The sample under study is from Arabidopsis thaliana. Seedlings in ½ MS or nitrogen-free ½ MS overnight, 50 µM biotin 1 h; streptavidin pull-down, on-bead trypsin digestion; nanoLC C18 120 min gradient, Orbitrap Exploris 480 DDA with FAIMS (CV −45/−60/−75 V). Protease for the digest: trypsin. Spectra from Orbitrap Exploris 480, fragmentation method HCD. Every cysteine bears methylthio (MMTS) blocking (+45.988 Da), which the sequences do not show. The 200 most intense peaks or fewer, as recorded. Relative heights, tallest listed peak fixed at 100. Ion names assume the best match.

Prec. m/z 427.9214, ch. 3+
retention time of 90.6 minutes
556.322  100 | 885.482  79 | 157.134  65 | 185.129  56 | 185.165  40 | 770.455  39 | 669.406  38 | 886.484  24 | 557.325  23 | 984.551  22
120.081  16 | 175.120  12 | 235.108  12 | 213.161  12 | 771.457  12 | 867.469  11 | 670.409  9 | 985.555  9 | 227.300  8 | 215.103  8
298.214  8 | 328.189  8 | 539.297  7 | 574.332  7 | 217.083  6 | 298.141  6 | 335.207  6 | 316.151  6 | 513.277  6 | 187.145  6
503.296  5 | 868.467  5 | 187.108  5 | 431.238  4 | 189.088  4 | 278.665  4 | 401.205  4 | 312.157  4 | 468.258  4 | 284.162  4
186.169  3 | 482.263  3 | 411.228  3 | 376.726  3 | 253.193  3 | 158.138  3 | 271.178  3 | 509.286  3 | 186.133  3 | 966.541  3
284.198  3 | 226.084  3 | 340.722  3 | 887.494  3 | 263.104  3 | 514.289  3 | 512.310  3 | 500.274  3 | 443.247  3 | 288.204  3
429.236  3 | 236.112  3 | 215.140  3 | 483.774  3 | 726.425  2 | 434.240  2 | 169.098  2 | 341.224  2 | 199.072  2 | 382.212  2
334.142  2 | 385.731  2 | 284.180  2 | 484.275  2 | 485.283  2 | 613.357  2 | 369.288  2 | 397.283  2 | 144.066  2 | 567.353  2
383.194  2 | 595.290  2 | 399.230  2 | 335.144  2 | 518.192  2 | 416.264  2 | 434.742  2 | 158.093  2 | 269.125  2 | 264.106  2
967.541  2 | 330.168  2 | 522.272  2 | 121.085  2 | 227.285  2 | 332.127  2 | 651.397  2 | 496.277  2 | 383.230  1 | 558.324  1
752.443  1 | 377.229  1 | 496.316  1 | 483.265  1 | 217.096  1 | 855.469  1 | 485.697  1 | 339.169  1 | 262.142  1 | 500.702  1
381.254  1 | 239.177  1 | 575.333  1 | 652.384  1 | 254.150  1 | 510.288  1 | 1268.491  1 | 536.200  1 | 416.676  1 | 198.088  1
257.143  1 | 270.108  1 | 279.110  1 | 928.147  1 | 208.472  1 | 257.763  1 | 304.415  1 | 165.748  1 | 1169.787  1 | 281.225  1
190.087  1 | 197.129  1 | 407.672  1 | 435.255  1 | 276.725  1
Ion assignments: -
Best match: unidentified
Measured neutral mass: 1280.742 Da